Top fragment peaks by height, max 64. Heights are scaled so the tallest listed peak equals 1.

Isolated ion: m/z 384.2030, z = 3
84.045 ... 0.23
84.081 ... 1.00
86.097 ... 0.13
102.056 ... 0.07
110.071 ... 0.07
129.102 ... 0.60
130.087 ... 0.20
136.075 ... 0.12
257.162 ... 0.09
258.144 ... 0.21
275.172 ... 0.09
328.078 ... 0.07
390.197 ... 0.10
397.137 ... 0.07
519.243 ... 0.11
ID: KITTSTEDQK
Posterior probability: 90%
Runners-up: nothing close
Formula: C47H83N13O20
Monoisotopic mass: 1149.5877 Da
Explained intensity: 90%
Cleavages seen: 3 of 9
Protein: Signal recognition particle subunit SRP68 (SRP68, P38687)
Residues: 246-255
Organism: Saccharomyces cerevisiae
Measured neutral mass: 1149.587 Da
Order not fixed by the main ion series: K1-T6, Q9-K10
Fragment annotation:
84.081  K-NH3 immonium
129.102  y1-H2O
84.045  E-H2O immonium
258.144  y2-NH3
130.087  y1-NH3
86.097  L/I immonium
519.243  y4
390.197  y3
275.172  y2
257.162  y2-H2O
102.056  E immonium

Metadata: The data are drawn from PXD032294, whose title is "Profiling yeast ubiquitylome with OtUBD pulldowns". Species: Saccharomyces cerevisiae. Sample details: material: whole cell lysate, affinity pulldown eluate; medium: YPD; time: mid-exponential phase. The peptides come from proteins digested with trypsin. Acquired on Q Exactive.